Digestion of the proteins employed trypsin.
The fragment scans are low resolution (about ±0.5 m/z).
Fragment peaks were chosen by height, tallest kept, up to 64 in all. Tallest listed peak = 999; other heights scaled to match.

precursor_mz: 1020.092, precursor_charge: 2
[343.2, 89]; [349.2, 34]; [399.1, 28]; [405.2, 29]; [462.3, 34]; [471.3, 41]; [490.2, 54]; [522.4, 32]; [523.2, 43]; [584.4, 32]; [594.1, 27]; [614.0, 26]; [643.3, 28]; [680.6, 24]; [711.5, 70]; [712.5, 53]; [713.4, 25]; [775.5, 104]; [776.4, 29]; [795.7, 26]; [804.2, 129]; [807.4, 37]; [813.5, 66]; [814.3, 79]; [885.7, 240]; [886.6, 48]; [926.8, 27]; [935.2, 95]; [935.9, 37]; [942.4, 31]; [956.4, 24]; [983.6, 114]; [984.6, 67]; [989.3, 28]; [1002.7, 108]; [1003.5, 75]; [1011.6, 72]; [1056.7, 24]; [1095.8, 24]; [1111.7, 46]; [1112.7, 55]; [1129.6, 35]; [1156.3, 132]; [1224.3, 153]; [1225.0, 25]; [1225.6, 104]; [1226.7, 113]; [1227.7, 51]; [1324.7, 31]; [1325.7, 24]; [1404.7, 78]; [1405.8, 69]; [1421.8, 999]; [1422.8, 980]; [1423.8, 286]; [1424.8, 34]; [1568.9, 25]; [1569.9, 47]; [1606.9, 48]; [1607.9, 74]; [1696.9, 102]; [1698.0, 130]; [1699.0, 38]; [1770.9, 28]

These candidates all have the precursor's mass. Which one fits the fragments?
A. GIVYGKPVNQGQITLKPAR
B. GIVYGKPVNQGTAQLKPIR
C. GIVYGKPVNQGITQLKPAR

C, i.e. GIVYGKPVNQGITQLKPAR.

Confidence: 99%
What each peak is: 343.2 -> y3 | 405.2 -> a4 | 462.3 -> a5 | 471.3 -> y4 | 490.2 -> b5 | 584.4 -> y5 | 711.5 -> y13++ | 775.5 -> y14++ | 804.2 -> y15++ | 813.5 -> y7 | 814.3 -> b8 | 885.7 -> y16++ | 935.2 -> y17++ | 983.6 -> y9 | 984.6 -> y9 iso1 | 1056.7 -> b10 | 1111.7 -> y10 | 1225.6 -> y11 | 1226.7 -> b12 | 1227.7 -> b12 iso1 | 1324.7 -> y12 | 1325.7 -> y12 iso1 | 1404.7 -> y13-NH3 | 1405.8 -> y13-NH3 iso1 | 1421.8 -> y13 | 1422.8 -> y13 iso1 | 1568.9 -> b15 | 1606.9 -> y15 | 1696.9 -> b16 | 1698.0 -> b16 iso1